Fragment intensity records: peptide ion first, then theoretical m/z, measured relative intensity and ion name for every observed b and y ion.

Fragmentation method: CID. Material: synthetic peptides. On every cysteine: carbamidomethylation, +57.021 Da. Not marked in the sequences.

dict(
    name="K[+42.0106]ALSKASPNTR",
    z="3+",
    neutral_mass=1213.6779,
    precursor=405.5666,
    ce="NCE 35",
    mass=[728.430, 645.331, 641.398, 574.294, 570.361, 522.793, 487.262, 442.266, 430.733, 390.210, 387.217, 364.719, 355.234, 321.203, 287.651, 276.167, 244.135, 242.150],
    abundance=[3, 7, 2, 8, 2, 17, 100, 2, 13, 4, 5, 13, 13, 2, 4, 2, 11, 11],
    label=["b7", "y6", "b6", "y5", "b5", "y10^2+", "y4", "b4", "y8^2+", "y3", "y7^2+", "b7^2+", "b3", "b6^2+", "y5^2+", "y2", "y4^2+", "b2"]
)

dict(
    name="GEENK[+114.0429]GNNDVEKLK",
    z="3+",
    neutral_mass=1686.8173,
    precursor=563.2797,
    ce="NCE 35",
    mass=[1016.537, 845.473, 771.363, 751.384, 731.430, 729.316, 714.821, 686.863, 672.295, 629.841, 616.403, 536.718, 517.334, 508.772, 480.261, 479.205, 430.157, 423.240, 422.183, 388.292, 366.219, 316.114, 308.705, 260.197, 187.071],
    abundance=[1, 2, 6, 100, 5, 4, 4, 21, 7, 12, 11, 15, 10, 26, 4, 1, 2, 5, 2, 3, 1, 1, 3, 2, 9],
    label=["y9", "y7", "b13^2+", "y12^2+", "y6", "b6", "b12^2+", "y11^2+", "b5", "y10^2+", "y5", "b9^2+", "y4", "y9^2+", "y8^2+", "b8^2+", "b4", "y7^2+", "b7^2+", "y3", "y6^2+", "b3", "y5^2+", "y2", "b2"]
)

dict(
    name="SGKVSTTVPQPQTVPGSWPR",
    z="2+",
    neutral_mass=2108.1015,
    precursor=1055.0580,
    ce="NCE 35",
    mass=[1837.944, 1737.892, 1651.865, 1650.860, 1549.812, 1448.765, 1410.759, 1349.696, 1311.690, 1252.643, 1210.643, 1124.585, 985.531, 983.031, 968.002, 899.473, 798.426, 760.420, 724.886, 699.357, 661.352, 560.304, 372.224],
    abundance=[2, 4, 2, 2, 4, 7, 19, 100, 2, 1, 2, 16, 7, 2, 2, 3, 3, 24, 6, 32, 4, 2, 2],
    label=["b18", "y16", "b17", "y15", "y14", "y13", "b14", "y12", "b13", "y11", "b12", "y10", "b10", "y18^2+", "b19^2+", "y8", "y7", "b8", "y13^2+", "y6", "b7", "b6", "b4"]
)

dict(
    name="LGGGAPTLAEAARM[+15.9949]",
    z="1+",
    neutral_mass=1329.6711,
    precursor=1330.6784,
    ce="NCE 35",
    mass=[1165.632, 1160.573, 1103.551, 1046.530, 1009.531, 975.493, 938.494, 878.440, 867.457, 777.392, 738.414, 667.377, 664.308, 464.229],
    abundance=[100, 26, 2, 5, 7, 9, 6, 1, 6, 3, 4, 2, 2, 10],
    label=["b13", "y12", "y11", "y10", "b12", "y9", "b11", "y8", "b10", "y7", "b9", "b8", "y6", "y4"]
)

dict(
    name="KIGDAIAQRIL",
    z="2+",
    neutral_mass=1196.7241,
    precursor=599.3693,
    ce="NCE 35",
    mass=[1069.636, 1066.637, 956.552, 953.553, 899.531, 797.452, 784.504, 713.467, 669.393, 535.322, 533.822, 529.346, 485.272, 477.280, 450.269, 414.235, 401.287, 399.229, 357.237, 300.695, 299.208, 245.186, 243.140, 242.186],
    abundance=[51, 2, 100, 4, 10, 5, 86, 34, 7, 9, 56, 13, 20, 31, 24, 41, 11, 3, 7, 3, 3, 3, 2, 6],
    label=["y10", "b10", "y9", "b9", "y8", "b8", "y7", "y6", "b7", "y10^2+", "b10^2+", "y4", "b5", "b9^2+", "y8^2+", "b4", "y3", "b8^2+", "y6^2+", "y5^2+", "b3", "y2", "b5^2+", "b2"]
)

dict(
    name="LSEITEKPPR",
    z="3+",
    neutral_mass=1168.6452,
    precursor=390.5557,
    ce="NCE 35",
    mass=[528.788, 485.272, 420.751, 369.224, 364.208, 201.123],
    abundance=[100, 54, 4, 3, 2, 5],
    label=["y9^2+", "y8^2+", "y7^2+", "y3", "y6^2+", "b2"]
)

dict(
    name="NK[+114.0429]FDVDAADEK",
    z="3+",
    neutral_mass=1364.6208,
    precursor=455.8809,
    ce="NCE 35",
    mass=[975.453, 862.379, 833.379, 747.352, 718.352, 648.284, 626.296, 619.283, 610.265, 545.744, 533.257, 505.227, 504.257, 488.230, 462.219, 431.693, 417.193, 391.182, 374.180, 359.680, 357.188, 324.645, 310.145, 276.155, 267.132, 252.632, 231.613, 179.098, 147.113],
    abundance=[2, 1, 10, 9, 27, 71, 45, 20, 21, 17, 62, 78, 14, 29, 35, 15, 100, 42, 13, 44, 68, 43, 10, 19, 19, 5, 3, 7, 3],
    label=["b8", "y8", "b6", "y7", "b5", "y6", "y10^2+", "b4", "b10^2+", "b9^2+", "y5", "y9^2+", "b3", "b8^2+", "y4", "y8^2+", "b6^2+", "y3", "y7^2+", "b5^2+", "b2", "y6^2+", "b4^2+", "y2", "y5^2+", "b3^2+", "y4^2+", "b2^2+", "y1"]
)

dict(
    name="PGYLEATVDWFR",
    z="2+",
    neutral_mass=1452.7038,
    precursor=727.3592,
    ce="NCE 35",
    mass=[1356.658, 1299.637, 1279.599, 1136.573, 1132.531, 1023.489, 946.452, 894.447, 831.425, 823.410, 732.356, 722.362, 678.833, 650.322, 631.309, 623.294, 568.790, 560.271, 512.248, 508.267, 431.229, 322.187, 318.145],
    abundance=[7, 8, 2, 33, 3, 88, 29, 100, 5, 69, 2, 4, 1, 3, 28, 42, 2, 35, 1, 75, 21, 7, 41],
    label=["y11", "y10", "b11", "y9", "b10", "y8", "b9", "y7", "b8", "y6", "b7", "y5", "y11^2+", "y10^2+", "b6", "y4", "y9^2+", "b5", "y8^2+", "y3", "b4", "y2", "b3"]
)

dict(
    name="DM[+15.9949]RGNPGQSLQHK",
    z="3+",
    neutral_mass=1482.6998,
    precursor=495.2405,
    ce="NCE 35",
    mass=[894.479, 872.368, 797.426, 744.309, 740.405, 669.304, 612.346, 611.326, 600.775, 590.235, 536.746, 525.314, 480.204, 476.192, 447.743, 436.688, 419.171, 412.230, 399.217, 372.658, 370.706, 344.148, 306.677, 295.621, 284.172, 263.070, 147.113],
    abundance=[3, 5, 8, 18, 38, 26, 100, 15, 8, 80, 8, 26, 36, 13, 82, 38, 5, 10, 3, 72, 8, 5, 15, 8, 13, 3, 3],
    label=["y8", "b8", "y7", "b7", "y6", "b12^2+", "y5", "y11^2+", "b11^2+", "b5", "b10^2+", "y4", "b9^2+", "b4", "y8^2+", "b8^2+", "b3", "y3", "y7^2+", "b7^2+", "y6^2+", "b6^2+", "y5^2+", "b5^2+", "y2", "b2", "y1"]
)

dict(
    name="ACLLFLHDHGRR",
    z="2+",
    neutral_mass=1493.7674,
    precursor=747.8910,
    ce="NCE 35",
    mass=[1320.663, 1107.540, 970.482, 855.455, 777.386, 718.396, 712.372, 660.835, 640.327, 632.357, 605.312, 575.815, 525.300, 519.273, 458.243, 445.739, 389.197, 345.159, 232.075],
    abundance=[10, 2, 100, 9, 1, 11, 3, 3, 3, 3, 6, 2, 76, 1, 2, 1, 2, 4, 1],
    label=["b11", "b9", "b8", "b7", "y6", "b6", "y11^2+", "b11^2+", "y5", "y10^2+", "b5", "y9^2+", "y4", "y8^2+", "b4", "y7^2+", "y6^2+", "b3", "b2"]
)

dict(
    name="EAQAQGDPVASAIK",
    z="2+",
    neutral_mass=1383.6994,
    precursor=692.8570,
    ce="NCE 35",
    mass=[1238.601, 1125.517, 1056.568, 1054.480, 985.531, 967.448, 896.411, 857.473, 800.451, 700.290, 685.424, 628.336, 592.817, 585.263, 528.241, 493.269, 489.303, 418.266, 400.183, 331.234, 329.146, 260.197],
    abundance=[7, 2, 23, 4, 30, 5, 5, 100, 11, 1, 30, 1, 22, 4, 16, 3, 14, 11, 7, 4, 6, 4],
    label=["b13", "b12", "y11", "b11", "y10", "b10", "b9", "y9", "y8", "b7", "y7", "y13^2+", "y12^2+", "b6", "b5", "y10^2+", "y5", "y4", "b4", "y3", "b3", "y2"]
)

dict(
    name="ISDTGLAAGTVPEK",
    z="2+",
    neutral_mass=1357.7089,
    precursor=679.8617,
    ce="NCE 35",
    mass=[1245.632, 1212.611, 1158.600, 1043.573, 986.515, 942.525, 887.447, 885.504, 786.399, 772.420, 729.378, 701.383, 658.341, 630.346, 623.320, 587.304, 579.804, 573.324, 474.219, 472.277, 417.198, 373.208, 316.150, 276.155, 201.123],
    abundance=[3, 5, 9, 7, 46, 19, 10, 12, 6, 46, 25, 46, 21, 56, 2, 20, 6, 9, 7, 21, 7, 100, 2, 2, 1],
    label=["y13", "b13", "y12", "y11", "b11", "y10", "b10", "y9", "b9", "y8", "b8", "y7", "b7", "y6", "y13^2+", "b6", "y12^2+", "y5", "b5", "y4", "b4", "y3", "b3", "y2", "b2"]
)

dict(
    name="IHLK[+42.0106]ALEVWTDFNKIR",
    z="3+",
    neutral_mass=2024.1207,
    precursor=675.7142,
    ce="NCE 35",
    mass=[1178.632, 1132.651, 1079.563, 956.526, 946.572, 926.012, 893.484, 887.996, 869.470, 847.504, 831.454, 792.436, 746.401, 718.461, 710.883, 654.341, 617.353, 605.377, 589.819, 566.829, 540.285, 534.340, 530.341, 447.246, 416.298, 364.234, 339.208, 288.203, 251.150],
    abundance=[2, 1, 6, 2, 9, 2, 10, 100, 1, 7, 25, 6, 6, 2, 3, 3, 1, 3, 6, 2, 7, 3, 2, 3, 1, 5, 3, 1, 12],
    label=["y9", "b9", "y8", "y15^2+", "b8", "b15^2+", "y7", "y14^2+", "b14^2+", "b7", "y13^2+", "y6", "y12^2+", "b6", "y11^2+", "y10^2+", "b10^2+", "b5", "y9^2+", "b9^2+", "y8^2+", "b4", "y4", "y7^2+", "y3", "b3", "y5^2+", "y2", "b2"]
)

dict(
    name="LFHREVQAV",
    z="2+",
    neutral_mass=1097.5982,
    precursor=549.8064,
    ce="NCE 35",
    mass=[981.526, 910.489, 838.453, 782.431, 701.394, 683.362, 493.264, 491.267, 455.748, 419.730, 398.219, 391.719, 317.182, 261.160, 189.123],
    abundance=[1, 7, 9, 16, 6, 2, 7, 100, 62, 35, 5, 2, 4, 2, 2],
    label=["b8", "b7", "y7", "b6", "y6", "b5", "y8^2+", "b8^2+", "b7^2+", "y7^2+", "b3", "b6^2+", "y3", "b2", "y2"]
)